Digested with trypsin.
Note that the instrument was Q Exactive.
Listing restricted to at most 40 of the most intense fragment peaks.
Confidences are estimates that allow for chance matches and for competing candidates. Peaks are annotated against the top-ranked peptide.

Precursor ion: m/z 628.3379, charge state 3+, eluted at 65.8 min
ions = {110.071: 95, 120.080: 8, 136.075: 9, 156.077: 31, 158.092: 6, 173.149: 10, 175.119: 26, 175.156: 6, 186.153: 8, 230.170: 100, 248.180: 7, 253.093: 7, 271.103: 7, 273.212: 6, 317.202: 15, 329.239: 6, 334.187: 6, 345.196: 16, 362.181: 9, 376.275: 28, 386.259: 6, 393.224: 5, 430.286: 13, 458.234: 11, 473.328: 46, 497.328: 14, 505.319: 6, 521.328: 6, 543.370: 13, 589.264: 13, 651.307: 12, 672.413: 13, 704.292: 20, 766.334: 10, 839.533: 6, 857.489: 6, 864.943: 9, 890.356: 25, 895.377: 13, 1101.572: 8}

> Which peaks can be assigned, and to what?
136.075 (Imm-Y) | 230.170 (cleaved tag) | 317.202 (a1) | 345.196 (b1) | 376.275 (y1) | 473.328 (y2) | 497.328 (y4^2) | 589.264 (b3) | 704.292 (b4) | 890.356 (b6)

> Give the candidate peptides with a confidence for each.
  (tmt)-DEDDADYK(tmt)PK(tmt) (confidence 99%)

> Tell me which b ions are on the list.
b1, b3, b4 and b6.

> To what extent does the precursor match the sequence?
That is an error of -0.5 ppm, since the calculated m/z is 628.3382.